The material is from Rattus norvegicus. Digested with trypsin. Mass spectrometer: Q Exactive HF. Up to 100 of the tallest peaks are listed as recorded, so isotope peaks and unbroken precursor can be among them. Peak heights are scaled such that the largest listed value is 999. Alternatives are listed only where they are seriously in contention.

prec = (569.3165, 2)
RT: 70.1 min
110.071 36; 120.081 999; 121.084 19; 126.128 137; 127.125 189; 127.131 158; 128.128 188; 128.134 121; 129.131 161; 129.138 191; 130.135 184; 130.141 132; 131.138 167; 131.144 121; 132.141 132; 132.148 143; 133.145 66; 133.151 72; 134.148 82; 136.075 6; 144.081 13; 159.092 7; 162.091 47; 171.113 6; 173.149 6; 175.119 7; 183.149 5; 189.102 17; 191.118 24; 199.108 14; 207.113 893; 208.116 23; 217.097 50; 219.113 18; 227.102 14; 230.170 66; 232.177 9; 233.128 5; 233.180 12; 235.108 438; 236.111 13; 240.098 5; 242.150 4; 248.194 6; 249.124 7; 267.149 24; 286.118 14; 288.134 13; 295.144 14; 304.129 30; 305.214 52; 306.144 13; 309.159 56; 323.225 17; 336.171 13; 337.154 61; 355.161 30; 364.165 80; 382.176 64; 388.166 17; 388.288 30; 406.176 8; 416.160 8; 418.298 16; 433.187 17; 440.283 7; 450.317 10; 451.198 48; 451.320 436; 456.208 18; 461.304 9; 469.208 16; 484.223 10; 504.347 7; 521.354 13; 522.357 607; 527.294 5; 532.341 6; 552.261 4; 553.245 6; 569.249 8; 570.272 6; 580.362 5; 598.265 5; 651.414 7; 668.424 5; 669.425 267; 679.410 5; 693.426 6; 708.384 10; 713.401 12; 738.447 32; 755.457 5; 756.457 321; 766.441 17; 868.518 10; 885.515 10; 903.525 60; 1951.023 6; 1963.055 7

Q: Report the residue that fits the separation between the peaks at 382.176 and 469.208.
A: The gap is 87.032, which matches serine (S), residue mass 87.032.

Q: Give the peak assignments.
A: 451.320 -> y1 +K(tmtpro) | 522.357 -> y2 +A | 669.425 -> y3 +F | 756.457 -> y4 +S | 903.525 -> y5 +F | 235.108 -> b2 +SF | 382.176 -> b3 +F | 469.208 -> b4 +S | 504.347 -> y2-H2O | 651.414 -> y3-H2O | 738.447 -> y4-H2O | 885.515 -> y5-H2O | 217.097 -> b2-H2O | 364.165 -> b3-H2O | 451.198 -> b4-H2O | 598.265 -> b5-H2O | 207.113 -> a2 | 191.118 -> internal FA-CO | 219.113 -> internal FA | 267.149 -> internal FF-CO | 288.134 -> internal SFA-H2O | 295.144 -> internal FF | 306.144 -> internal SFA | 120.081 -> immonium F | 305.214 -> cleaved tag | 126.128 -> tag reporter | 127.125 -> tag reporter | 127.131 -> tag reporter | 128.128 -> tag reporter | 128.134 -> tag reporter | 129.131 -> tag reporter | 129.138 -> tag reporter | 130.135 -> tag reporter | 130.141 -> tag reporter | 131.138 -> tag reporter | 131.144 -> tag reporter | 132.141 -> tag reporter | 132.148 -> tag reporter | 133.145 -> tag reporter | 133.151 -> tag reporter | 134.148 -> tag reporter | 121.084 -> immonium F isotope | 208.116 -> a2 isotope | 236.111 -> b2 isotope

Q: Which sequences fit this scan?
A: SFFSFAK(tmtpro) (high)